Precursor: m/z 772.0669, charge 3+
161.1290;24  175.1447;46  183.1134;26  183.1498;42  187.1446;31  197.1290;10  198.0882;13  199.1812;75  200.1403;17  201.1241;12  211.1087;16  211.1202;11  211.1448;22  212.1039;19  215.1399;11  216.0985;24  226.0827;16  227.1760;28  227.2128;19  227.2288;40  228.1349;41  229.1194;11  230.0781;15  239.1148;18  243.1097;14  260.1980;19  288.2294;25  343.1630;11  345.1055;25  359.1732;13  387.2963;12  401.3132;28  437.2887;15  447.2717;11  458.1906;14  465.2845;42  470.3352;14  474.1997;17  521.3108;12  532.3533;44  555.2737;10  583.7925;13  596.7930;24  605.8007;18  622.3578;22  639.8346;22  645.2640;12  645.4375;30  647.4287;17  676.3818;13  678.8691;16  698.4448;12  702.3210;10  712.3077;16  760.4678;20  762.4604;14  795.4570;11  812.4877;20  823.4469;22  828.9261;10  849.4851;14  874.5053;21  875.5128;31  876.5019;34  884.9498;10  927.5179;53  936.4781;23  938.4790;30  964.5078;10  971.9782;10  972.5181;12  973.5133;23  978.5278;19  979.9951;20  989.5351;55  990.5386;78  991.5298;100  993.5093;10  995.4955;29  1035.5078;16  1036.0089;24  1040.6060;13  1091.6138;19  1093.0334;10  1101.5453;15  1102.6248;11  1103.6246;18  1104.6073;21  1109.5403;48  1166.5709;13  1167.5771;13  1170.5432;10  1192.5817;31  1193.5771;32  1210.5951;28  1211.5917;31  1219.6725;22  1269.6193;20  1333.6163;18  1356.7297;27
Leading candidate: INQSSQNWHQLENLTNFIK
Confidence in the match: probable, 90%
Molecular formula: C102H156N30O32
Theoretical neutral mass: 2313.1502 Da
Error: +12.4 ppm
Matched intensity: 15%
Backbone bonds with an ion: 12 of 18
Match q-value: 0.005
Organism: Danio rerio
Precursor neutral mass: 2313.179 Da
Assignments:
260.1980,y2
521.3108,y4
622.3578,y5
849.4851,y7
978.5278,y8
1091.6138,y9
1219.6725,y10
1356.7297,y11
678.8691,y11^2
828.9261,y13^2
936.4781,y15^2
979.9951,y16^2
228.1349,b2
1035.5078,y17-NH3^2
211.1087,b2-NH3
200.1403,a2
1036.0089,y17-NH3^2 M+1

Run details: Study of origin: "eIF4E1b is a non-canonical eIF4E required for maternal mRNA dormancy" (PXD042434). The sample was obtained from Danio rerio. Protein cleavage by trypsin. Fragmentation type: HCD.